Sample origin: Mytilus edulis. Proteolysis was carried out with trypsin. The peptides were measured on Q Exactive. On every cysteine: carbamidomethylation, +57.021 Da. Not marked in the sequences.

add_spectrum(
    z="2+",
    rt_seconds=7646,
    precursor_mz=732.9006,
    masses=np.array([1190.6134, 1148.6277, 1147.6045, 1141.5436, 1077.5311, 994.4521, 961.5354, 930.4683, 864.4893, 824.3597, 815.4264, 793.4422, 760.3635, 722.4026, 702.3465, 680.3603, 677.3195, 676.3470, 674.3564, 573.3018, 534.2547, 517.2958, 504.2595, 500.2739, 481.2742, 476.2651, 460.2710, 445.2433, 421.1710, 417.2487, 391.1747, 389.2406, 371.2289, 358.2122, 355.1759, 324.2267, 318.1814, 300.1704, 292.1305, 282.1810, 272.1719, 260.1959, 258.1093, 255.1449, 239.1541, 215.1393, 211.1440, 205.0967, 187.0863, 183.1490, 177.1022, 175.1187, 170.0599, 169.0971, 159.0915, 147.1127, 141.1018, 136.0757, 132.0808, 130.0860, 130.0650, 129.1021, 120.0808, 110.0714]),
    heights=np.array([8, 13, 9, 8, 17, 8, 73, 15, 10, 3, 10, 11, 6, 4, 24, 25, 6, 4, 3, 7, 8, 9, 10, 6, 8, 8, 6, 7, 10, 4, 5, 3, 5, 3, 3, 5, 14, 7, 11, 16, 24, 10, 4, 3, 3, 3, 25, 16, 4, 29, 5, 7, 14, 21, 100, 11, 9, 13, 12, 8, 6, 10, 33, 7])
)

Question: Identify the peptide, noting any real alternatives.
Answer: {"FGIWPAIYQEIK": "99%"}

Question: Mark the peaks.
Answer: {"120.0808": "F immonium", "129.1021": "y1-H2O", "130.0860": "y1-NH3", "136.0757": "Y immonium", "141.1018": "internal-PA-CO", "147.1127": "y1", "159.0915": "W immonium", "169.0971": "internal-PA", "177.1022": "a2", "187.0863": "b2-H2O", "205.0967": "b2", "258.1093": "internal-QE", "260.1959": "y2", "282.1810": "internal-PAI", "292.1305": "internal-YQ", "300.1704": "b3-H2O", "318.1814": "b3", "355.1759": "internal-WPA", "371.2289": "y3-H2O", "389.2406": "y3", "421.1710": "internal-YQE", "445.2433": "internal-PAIY", "476.2651": "a4", "481.2742": "y8²⁺", "500.2739": "y4-NH3", "504.2595": "b4", "517.2958": "y4", "534.2547": "internal-IYQE", "573.3018": "internal-PAIYQ", "680.3603": "y5", "702.3465": "internal-PAIYQE", "793.4422": "y6", "864.4893": "y7", "961.5354": "y8", "1147.6045": "y9"}

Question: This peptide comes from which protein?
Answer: protein-tyrosine-phosphatase (MEDL_45482, A0A8S3TGL1), residues 15 to 26.

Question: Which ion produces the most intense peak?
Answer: The signal at m/z 159.0915 corresponds to W immonium, namely the immonium ion of tryptophan.